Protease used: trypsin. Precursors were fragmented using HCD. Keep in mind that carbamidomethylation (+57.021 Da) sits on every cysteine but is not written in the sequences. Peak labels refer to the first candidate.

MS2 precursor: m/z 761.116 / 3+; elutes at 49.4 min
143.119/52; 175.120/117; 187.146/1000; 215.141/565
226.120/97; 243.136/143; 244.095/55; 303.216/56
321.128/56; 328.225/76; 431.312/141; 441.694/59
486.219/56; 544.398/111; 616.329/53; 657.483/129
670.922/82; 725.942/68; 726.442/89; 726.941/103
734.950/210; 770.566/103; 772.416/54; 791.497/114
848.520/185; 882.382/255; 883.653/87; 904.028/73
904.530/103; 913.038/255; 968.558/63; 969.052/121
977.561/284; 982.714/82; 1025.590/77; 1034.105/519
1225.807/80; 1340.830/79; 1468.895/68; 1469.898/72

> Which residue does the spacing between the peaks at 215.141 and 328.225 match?
A residue mass of 113.084, that of leucine or isoleucine (L/I), matches the observed gap of 113.084.

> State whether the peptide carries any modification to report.
None.

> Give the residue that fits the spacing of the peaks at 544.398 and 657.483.
The residue matching the gap of 113.085 is leucine or isoleucine (L/I), residue mass 113.084.

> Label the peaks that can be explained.
m/z 187.146: a2
m/z 215.141: b2
m/z 1034.105: y17(2+)
m/z 977.561: y16(2+)
m/z 913.038: y15(2+)
m/z 734.950: y12(2+)
m/z 848.520: y14(2+)
m/z 243.136: LE internal
m/z 431.312: y3
m/z 657.483: y5
m/z 969.052: y16-NH3(2+)
m/z 175.120: y1
m/z 791.497: y13(2+)
m/z 544.398: y4
m/z 726.941: y12-NH3(2+) M+1
m/z 770.566: y6
m/z 904.530: y15-NH3(2+)
m/z 726.442: y12-NH3(2+)
m/z 883.653: y7
m/z 982.714: y8
m/z 670.922: y11(2+)
m/z 1225.807: y10
m/z 1340.830: y11
m/z 1025.590: y17-NH3(2+)
m/z 328.225: b3
m/z 904.028: y15-H2O(2+)
m/z 1469.898: y12 M+1
m/z 1468.895: y12
m/z 725.942: y12-H2O(2+)
m/z 968.558: y16-H2O(2+)
m/z 303.216: y2
m/z 244.095: EN internal

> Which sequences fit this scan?
1. TILEENIQDQDVLLLIKKR, probability 99%

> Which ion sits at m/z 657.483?
At m/z 657.483 the ion is y5, which denotes the last 5 residues (LIKKR), charge 1+.

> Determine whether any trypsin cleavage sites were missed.
Uncut after K17 and K18; total 2.

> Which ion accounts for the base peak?
Ion a2 is the peak at m/z 187.146: the first 2 residues (TI), charge 1+, minus CO.

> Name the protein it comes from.
Ubiquitin-associated domain-containing protein 1 (UBAC1, Q9BSL1), residues 77 to 95.